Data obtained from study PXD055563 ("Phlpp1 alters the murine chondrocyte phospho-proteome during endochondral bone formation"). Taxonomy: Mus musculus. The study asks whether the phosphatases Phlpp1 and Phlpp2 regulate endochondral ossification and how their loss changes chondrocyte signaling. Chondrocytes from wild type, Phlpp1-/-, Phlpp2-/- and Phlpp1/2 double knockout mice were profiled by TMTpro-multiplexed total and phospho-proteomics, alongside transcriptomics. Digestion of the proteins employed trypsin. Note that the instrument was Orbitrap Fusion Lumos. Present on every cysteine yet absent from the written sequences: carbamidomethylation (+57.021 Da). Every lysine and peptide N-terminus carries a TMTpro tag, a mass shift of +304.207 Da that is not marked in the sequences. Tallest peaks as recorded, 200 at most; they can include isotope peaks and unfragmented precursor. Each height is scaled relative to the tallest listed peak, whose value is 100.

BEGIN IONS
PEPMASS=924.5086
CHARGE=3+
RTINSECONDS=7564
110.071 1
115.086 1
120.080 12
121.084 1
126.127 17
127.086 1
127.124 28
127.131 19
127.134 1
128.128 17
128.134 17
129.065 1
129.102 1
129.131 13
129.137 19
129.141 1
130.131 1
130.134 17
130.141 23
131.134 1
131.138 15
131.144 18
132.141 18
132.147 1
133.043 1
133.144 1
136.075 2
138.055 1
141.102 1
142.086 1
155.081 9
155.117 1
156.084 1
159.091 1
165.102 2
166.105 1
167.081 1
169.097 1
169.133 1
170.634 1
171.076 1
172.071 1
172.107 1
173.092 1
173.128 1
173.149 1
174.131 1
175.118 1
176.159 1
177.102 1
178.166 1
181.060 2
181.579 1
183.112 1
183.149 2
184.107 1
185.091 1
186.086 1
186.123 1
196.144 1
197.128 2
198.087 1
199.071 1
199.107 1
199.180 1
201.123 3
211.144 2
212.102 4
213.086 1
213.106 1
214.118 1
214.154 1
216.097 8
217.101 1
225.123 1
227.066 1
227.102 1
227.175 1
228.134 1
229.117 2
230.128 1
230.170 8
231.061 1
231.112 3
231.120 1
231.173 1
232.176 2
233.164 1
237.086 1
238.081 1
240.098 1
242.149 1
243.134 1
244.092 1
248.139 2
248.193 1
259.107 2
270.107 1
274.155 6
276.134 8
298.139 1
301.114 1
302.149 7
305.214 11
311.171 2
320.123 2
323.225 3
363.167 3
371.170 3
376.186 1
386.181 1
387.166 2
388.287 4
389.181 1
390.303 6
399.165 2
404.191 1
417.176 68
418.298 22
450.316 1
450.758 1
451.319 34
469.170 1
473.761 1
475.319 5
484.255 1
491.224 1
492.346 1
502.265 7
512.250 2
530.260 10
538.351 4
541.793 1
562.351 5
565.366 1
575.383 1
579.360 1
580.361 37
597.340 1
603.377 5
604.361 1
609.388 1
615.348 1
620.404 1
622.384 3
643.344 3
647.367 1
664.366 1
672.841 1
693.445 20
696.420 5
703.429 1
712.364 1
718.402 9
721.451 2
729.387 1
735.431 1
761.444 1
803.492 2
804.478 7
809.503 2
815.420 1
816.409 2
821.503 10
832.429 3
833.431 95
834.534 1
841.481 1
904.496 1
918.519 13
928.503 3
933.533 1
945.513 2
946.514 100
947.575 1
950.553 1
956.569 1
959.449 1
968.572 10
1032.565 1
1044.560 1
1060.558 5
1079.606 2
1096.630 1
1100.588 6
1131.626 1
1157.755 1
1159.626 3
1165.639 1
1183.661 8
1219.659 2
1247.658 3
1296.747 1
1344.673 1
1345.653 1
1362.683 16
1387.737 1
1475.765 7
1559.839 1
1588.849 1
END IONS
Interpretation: IGQDDLPGFDLISQFQIEK
Reliability: 99%
PTMs: only the fixed ones | Formula: C114[13C]14H201N25[15N]4O38 | Matched intensity: 85% | Bond coverage: 17 of 18 | Source protein: Collagen alpha-1(IX) chain (Col9a1, Q05722) | Protein positions: 49-67 | Organism: Mus musculus
Peak labels: 120.080 immonium F, 121.084 immonium F 13C, 126.127 tag reporter, 127.086 internal-PG-CO, 127.124 tag reporter, 127.131 tag reporter, 127.134 tag reporter, 128.128 tag reporter, 128.134 tag reporter, 129.131 tag reporter, 129.137 tag reporter, 129.141 tag reporter, 130.131 tag reporter, 130.134 tag reporter, 130.141 tag reporter, 131.134 tag reporter, 131.138 tag reporter, 131.144 tag reporter, 132.141 tag reporter, 132.147 tag reporter, 133.144 tag reporter, 155.081 internal-PG, 156.084 internal-PG 13C, 173.128 internal-IS-CO, 183.112 internal-IS-H2O, 183.149 internal-LP-CO, 186.086 internal-GQ, 198.087 internal-SQ-H2O, 199.180 internal-LI-CO, 201.123 internal-IS, 211.144 internal-LP, 214.154 internal-QI-CO, 216.097 internal-SQ, 217.101 internal-SQ 13C, 225.123 internal-IE-H2O, 227.175 internal-LI, 229.117 internal-DL, 231.061 internal-DD, 242.149 internal-QI, 243.134 internal-IE, 244.092 internal-QD, 248.139 internal-QF-CO, 276.134 internal-QF, 301.114 internal-GQD, 302.149 internal-PGF, 305.214 intact tag, 320.123 internal-GFD, 363.167 internal-SQF, 376.186 internal-FDL, 390.303 a(1), 404.191 internal-QFQ, 417.176 internal-PGFD, 418.298 b(1), 451.319 y(1), 475.319 b(2), 491.224 internal-SQFQ, 530.260 internal-PGFDL, 562.351 y(2)-H2O, 575.383 a(3), 580.361 y(2), 603.377 b(3), 643.344 internal-PGFDLI, 693.445 y(3), 696.420 y(9)-H2O²⁺, 718.402 b(4), 803.492 y(4)-H2O, 804.478 y(4)-NH3, 815.420 b(5)-H2O, 816.409 b(5)-NH3, 821.503 y(4), 833.431 b(5), 904.496 y(13)-H2O²⁺, 918.519 a(6), 928.503 b(6)-H2O, 946.514 b(6), 950.553 y(5)-H2O, 968.572 y(5), 1079.606 y(6)-NH3, 1096.630 y(6), 1100.588 b(8), 1183.661 y(7), 1219.659 a(9), 1247.658 b(9), 1296.747 y(8), 1344.673 b(10)-H2O, 1345.653 b(10)-NH3, 1362.683 b(10), 1475.765 b(11), 1588.849 b(12)
Probable co-eluting peptide: LGEDNINVVEGNEQFISASK (3+), giving 538.351 y(2), 604.361 b(3), 609.388 y(3), 809.503 y(5), 956.569 y(6), 1060.558 b(7), 1159.626 b(8), 1387.737 b(10)